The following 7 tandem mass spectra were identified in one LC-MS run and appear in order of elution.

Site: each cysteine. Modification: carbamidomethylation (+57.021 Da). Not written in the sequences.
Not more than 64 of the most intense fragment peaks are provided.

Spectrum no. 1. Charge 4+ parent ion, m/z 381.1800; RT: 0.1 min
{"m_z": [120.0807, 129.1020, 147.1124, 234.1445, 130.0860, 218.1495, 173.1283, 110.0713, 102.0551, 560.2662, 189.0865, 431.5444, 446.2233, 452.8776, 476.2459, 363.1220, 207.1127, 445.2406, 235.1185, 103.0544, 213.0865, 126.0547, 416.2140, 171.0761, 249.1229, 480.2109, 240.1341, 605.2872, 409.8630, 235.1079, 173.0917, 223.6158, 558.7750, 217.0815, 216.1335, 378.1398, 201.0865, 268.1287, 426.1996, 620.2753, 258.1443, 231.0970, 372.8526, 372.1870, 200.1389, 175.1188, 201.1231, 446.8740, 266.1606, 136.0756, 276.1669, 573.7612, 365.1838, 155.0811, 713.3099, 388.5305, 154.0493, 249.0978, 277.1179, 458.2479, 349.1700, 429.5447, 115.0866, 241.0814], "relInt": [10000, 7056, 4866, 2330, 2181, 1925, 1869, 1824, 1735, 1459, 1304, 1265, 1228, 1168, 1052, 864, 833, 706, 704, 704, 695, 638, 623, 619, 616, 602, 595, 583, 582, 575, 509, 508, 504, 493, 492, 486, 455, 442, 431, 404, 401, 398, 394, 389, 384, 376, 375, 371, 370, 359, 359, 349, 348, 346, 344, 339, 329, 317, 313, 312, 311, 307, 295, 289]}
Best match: FEEHKNEKDM[Oxidation]AK
Reliability: 0.99
Alternative assignments: -
Chemical formula: C64H100N18O23S
Error: -1.3 ppm
Protein: NADH dehydrogenase [ubiquinone] 1 beta subcomplex subunit 9 (NDUFB9, Q9Y6M9)
Protein positions: 48-59
Measured neutral mass: 1520.691 Da
Peak assignments:
  120.0807 imm. F
  129.1020 y1-H2O
  147.1124 y1
  130.0860 y1-NH3
  218.1495 y2
  110.0713 imm. H
  102.0551 imm. E
  416.2140 y4-CH4SO
  249.1229 a2
  480.2109 y4
  558.7750 y9 2+
  426.1996 y7 2+
  372.8526 y9 3+
  372.1870 KNE internal
  200.1389 y2-H2O
  201.1231 y2-NH3
  365.1838 y3
  277.1179 b2

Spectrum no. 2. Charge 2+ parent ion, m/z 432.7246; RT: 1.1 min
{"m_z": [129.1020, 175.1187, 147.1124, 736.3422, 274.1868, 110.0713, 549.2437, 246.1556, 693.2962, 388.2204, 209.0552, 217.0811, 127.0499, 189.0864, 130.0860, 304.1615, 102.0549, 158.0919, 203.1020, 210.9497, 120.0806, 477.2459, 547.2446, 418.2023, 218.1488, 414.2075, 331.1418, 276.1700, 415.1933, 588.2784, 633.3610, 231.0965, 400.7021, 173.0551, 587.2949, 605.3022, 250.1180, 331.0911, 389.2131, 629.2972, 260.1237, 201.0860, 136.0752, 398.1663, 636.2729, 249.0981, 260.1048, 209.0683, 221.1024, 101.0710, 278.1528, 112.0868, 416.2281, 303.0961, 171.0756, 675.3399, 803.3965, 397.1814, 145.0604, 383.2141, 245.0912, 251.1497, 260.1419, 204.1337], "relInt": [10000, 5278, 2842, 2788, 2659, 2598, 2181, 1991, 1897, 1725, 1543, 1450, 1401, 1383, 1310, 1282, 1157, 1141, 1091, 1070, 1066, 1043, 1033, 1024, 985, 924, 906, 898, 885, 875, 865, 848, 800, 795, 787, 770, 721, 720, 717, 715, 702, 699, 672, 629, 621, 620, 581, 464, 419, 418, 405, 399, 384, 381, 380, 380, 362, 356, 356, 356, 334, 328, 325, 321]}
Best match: KMQAQMK
Reliability: 0.90
Alternative assignments: -
Chemical formula: C35H65N11O10S2
Error: -1.3 ppm
Protein: Myosin-14 (MYH14, Q7Z406)
Protein positions: 1666-1672
Measured neutral mass: 863.435 Da
Peak assignments:
  129.1020 y1-H2O
  147.1124 y1
  736.3422 y6
  130.0860 y1-NH3
  477.2459 y4
  588.2784 y5-NH3
  587.2949 b5
  605.3022 y5
  101.0710 imm. Q
  278.1528 y2
  260.1419 b2
Probably mixed in: NEHLQKENER (3+, m/z 432.88): y1 175.1187, y2 304.1615, y3 418.2023, y4 547.2446, y5 675.3399, y6 803.3965

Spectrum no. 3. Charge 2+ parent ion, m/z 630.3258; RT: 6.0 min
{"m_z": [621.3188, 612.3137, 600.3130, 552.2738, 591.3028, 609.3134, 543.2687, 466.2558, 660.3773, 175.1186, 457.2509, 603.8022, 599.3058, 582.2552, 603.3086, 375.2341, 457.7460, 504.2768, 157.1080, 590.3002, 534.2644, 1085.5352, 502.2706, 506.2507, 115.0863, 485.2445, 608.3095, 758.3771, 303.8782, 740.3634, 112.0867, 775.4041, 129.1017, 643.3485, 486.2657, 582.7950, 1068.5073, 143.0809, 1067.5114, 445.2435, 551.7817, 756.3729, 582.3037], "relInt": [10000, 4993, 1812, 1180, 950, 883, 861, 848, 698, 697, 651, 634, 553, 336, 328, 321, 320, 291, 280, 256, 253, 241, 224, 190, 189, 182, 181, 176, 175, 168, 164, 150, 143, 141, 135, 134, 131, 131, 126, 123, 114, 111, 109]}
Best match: AAADRDRETVR
Reliability: 0.99
Alternative assignments: -
Chemical formula: C49H86N20O19
Error: -0.6 ppm
Protein: Atypical kinase COQ8A, mitochondrial (COQ8A, Q8NI60)
Protein positions: 528-538
Measured neutral mass: 1258.637 Da
Peak assignments:
  621.3188 precursor-H2O 2+
  543.2687 b10 2+
  466.2558 y7 2+
  660.3773 y5
  175.1186 y1
  457.2509 y7-H2O 2+
  375.2341 y3
  457.7460 y7-NH3 2+
  504.2768 y4
  157.1080 y1-H2O
  534.2644 b10-H2O 2+
  1085.5352 b10
  115.0863 a2
  485.2445 b5
  758.3771 y6-NH3
  112.0867 imm. R-NH3
  775.4041 y6
  643.3485 y5-NH3
  486.2657 y4-H2O
  1068.5073 b10-NH3
  143.0809 b2
  1067.5114 b10-H2O
  756.3729 b7

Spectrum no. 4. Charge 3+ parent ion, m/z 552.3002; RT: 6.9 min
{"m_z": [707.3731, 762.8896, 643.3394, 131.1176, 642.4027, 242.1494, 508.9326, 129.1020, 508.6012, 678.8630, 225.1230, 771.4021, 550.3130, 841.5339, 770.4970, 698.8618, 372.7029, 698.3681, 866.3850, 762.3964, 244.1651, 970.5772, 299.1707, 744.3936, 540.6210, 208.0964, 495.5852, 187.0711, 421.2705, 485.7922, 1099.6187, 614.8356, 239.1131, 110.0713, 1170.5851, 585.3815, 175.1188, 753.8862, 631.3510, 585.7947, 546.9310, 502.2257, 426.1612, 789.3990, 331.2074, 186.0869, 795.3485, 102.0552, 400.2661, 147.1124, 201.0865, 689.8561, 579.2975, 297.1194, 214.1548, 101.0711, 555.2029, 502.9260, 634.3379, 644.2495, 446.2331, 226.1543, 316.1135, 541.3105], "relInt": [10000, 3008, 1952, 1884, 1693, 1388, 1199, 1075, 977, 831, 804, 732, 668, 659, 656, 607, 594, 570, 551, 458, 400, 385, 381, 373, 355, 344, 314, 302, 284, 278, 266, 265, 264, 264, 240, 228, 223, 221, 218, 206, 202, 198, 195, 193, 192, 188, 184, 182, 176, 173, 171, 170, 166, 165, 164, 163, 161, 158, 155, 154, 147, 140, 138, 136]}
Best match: LQGAGEEEAKGGKRPK
Reliability: 0.99
Alternative assignments: -
Chemical formula: C69H119N23O24
Error: -0.6 ppm
Protein: Ryanodine receptor 2 (RYR2, Q92736)
Protein positions: 1875-1890
Measured neutral mass: 1653.879 Da
Peak assignments:
  707.3731 y14 2+
  762.8896 y15-NH3 2+
  643.3394 y12 2+
  642.4027 y6
  242.1494 b2
  129.1020 y1-H2O
  678.8630 y13 2+
  225.1230 b2-NH3
  771.4021 y15 2+
  550.3130 y10 2+
  841.5339 y8
  770.4970 y7
  698.8618 y14-NH3 2+
  698.3681 y14-H2O 2+
  762.3964 y15-H2O 2+
  244.1651 y2
  970.5772 y9
  299.1707 b3
  187.0711 GE internal
  421.2705 y8 2+
  485.7922 y9 2+
  1099.6187 y10
  614.8356 y11 2+
  585.3815 y5
  186.0869 QG internal
  102.0552 imm. E
  400.2661 y3
  147.1124 y1
  201.0865 EA internal
  214.1548 a2
  101.0711 imm. Q
  634.3379 y12-H2O 2+
  226.1543 y2-H2O
  316.1135 GEE internal
  541.3105 y10-H2O 2+

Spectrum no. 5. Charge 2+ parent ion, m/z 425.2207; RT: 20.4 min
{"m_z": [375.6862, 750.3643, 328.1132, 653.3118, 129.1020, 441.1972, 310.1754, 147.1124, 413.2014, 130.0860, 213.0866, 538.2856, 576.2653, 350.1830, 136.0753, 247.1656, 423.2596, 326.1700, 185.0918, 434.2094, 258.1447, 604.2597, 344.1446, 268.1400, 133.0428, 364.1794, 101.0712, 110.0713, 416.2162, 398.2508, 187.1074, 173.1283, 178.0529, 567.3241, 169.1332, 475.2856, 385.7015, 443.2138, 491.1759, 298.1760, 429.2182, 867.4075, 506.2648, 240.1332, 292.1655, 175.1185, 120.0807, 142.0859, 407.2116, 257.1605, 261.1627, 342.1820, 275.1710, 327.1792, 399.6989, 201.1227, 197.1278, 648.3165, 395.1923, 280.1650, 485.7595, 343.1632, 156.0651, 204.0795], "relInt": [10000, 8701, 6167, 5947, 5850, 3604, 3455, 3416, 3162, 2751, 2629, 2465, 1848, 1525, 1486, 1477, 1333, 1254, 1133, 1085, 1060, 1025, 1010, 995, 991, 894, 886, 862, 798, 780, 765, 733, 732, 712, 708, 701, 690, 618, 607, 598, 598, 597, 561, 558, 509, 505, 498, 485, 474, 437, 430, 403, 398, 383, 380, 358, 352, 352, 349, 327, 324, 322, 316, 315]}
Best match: VPDDIYK
Reliability: 0.99
Alternative assignments: -
Chemical formula: C39H60N8O13
Error: -1.3 ppm
Protein: 26S proteasome non-ATPase regulatory subunit 2 (PSMD2, Q13200)
Protein positions: 344-350
Measured neutral mass: 848.427 Da
Peak assignments:
  375.6862 y6 2+
  750.3643 y6
  328.1132 PDD internal
  653.3118 y5
  129.1020 y1-H2O
  441.1972 PDDI internal
  310.1754 y2
  147.1124 y1
  130.0860 y1-NH3
  213.0866 PD internal
  538.2856 y4
  136.0753 imm. Y
  423.2596 y3
  185.0918 PD-CO internal
  604.2597 PDDIY internal
  344.1446 DDI internal
  416.2162 precursor-H2O 2+
  169.1332 a2
  292.1655 y2-H2O
  197.1278 b2

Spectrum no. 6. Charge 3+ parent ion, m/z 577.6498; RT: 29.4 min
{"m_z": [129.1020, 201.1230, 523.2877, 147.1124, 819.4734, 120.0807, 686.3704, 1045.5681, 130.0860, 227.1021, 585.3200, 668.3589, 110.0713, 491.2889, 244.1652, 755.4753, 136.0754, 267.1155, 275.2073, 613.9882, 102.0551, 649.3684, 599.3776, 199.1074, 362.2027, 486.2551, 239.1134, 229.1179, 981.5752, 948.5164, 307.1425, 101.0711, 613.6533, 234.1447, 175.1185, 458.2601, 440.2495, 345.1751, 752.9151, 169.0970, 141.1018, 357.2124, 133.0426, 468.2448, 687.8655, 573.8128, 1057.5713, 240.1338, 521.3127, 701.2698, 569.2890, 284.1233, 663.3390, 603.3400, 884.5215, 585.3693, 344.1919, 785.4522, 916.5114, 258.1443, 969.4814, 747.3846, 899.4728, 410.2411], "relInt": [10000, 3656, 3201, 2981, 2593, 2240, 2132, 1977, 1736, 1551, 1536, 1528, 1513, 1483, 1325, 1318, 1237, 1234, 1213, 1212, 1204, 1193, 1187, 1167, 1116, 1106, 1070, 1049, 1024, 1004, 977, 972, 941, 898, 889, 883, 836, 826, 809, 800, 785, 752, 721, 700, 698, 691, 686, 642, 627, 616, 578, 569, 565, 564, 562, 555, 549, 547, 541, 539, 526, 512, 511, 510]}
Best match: DLKEVTPEGLQM[Oxidation]VKK
Reliability: 0.99
Alternative assignments: -
Chemical formula: C75H131N19O25S
Error: -0.5 ppm
Protein: Bifunctional phosphoribosylaminoimidazole carboxylase/phosphoribosylaminoimidazole succinocarboxamide synthetase (PAICS, P22234)
Protein positions: 233-247
Measured neutral mass: 1729.928 Da
Peak assignments:
  129.1020 y1-H2O
  201.1230 a2
  523.2877 y9 2+
  147.1124 y1
  819.4734 y7
  686.3704 b6
  1045.5681 y9
  130.0860 y1-NH3
  585.3200 b5
  668.3589 b6-H2O
  491.2889 y9-CH4SO 2+
  755.4753 y7-CH4SO
  275.2073 y2
  102.0551 imm. E
  649.3684 y5
  486.2551 b4
  229.1179 b2
  981.5752 y9-CH4SO
  948.5164 y8
  101.0711 imm. Q
  458.2601 a4
  357.2124 b3
  468.2448 b4-H2O
  687.8655 y12 2+
  573.8128 y10 2+
  521.3127 y4
  284.1233 PEG internal
  884.5215 y8-CH4SO
  585.3693 y5-CH4SO
  969.4814 b9
  410.2411 y7 2+

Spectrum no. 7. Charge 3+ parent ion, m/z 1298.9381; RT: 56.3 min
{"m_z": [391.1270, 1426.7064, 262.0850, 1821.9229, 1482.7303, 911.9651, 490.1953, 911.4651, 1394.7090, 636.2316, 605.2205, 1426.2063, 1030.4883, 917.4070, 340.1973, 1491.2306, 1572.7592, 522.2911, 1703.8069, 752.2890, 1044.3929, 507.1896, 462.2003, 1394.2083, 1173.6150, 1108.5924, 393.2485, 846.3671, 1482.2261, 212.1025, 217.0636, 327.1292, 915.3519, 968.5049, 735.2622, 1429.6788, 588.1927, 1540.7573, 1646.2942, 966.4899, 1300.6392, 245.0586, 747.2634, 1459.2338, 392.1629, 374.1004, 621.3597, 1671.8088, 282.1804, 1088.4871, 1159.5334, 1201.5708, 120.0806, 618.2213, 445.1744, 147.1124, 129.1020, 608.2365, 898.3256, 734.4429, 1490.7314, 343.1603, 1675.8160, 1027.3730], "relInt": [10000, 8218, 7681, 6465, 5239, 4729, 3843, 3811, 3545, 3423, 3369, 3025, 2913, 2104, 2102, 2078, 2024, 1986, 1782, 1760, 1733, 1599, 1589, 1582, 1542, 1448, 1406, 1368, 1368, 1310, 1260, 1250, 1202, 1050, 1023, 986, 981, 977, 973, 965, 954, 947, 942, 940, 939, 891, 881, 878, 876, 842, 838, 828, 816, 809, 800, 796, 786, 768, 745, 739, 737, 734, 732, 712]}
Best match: M[Oxidation]NEVDFYEPFM[Oxidation]DEPIAIPNKPYTEEELVEFVK
Reliability: 0.90
Alternative assignments: -
Chemical formula: C178H260N36O58S2
Error: -0.5 ppm
Protein: Calsequestrin-2 (CASQ2, O14958)
Protein positions: 211-242
Measured neutral mass: 3893.792 Da
Peak assignments:
  391.1270 b3
  1426.7064 y24 2+ isotope
  262.0850 b2
  1821.9229 y15
  1482.7303 y12
  911.9651 y15 2+ isotope
  490.1953 b4
  911.4651 y15 2+
  1394.7090 y24-CH4SO 2+ isotope
  636.2316 PFM[Oxidation]DE internal
  605.2205 b5
  1426.2063 y24 2+
  340.1973 PNK internal
  1491.2306 y25 2+ isotope
  522.2911 y4
  752.2890 b6
  1044.3929 b8
  507.1896 PFM[Oxidation]D internal
  462.2003 a4
  1394.2083 y24-CH4SO 2+
  1108.5924 y19 2+
  393.2485 y3
  1482.2261 y25-NH3 2+
  212.1025 PN internal
  327.1292 b3-CH4SO
  915.3519 b7
  735.2622 b6-NH3
  588.1927 b5-NH3
  245.0586 b2-NH3
  392.1629 PFM[Oxidation] internal
  374.1004 b3-NH3
  621.3597 y5
  282.1804 PIA internal
  120.0806 imm. F
  147.1124 y1
  129.1020 y1-H2O
  898.3256 b7-NH3
  734.4429 y6
  1490.7314 y25 2+
  343.1603 NEV internal
  1027.3730 b8-NH3

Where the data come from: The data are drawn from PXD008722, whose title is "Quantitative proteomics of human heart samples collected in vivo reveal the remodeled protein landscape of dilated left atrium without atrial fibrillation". Source organism: Homo sapiens. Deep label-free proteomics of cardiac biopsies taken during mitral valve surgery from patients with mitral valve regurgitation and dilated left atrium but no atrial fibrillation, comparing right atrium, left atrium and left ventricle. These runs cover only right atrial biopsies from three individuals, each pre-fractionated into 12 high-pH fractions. Experimental condition: material: right atrium biopsy; clinical group: mitral valve regurgitation; fraction: 2. Protease used: trypsin. Instrument used: Q Exactive. Fragmentation used: HCD.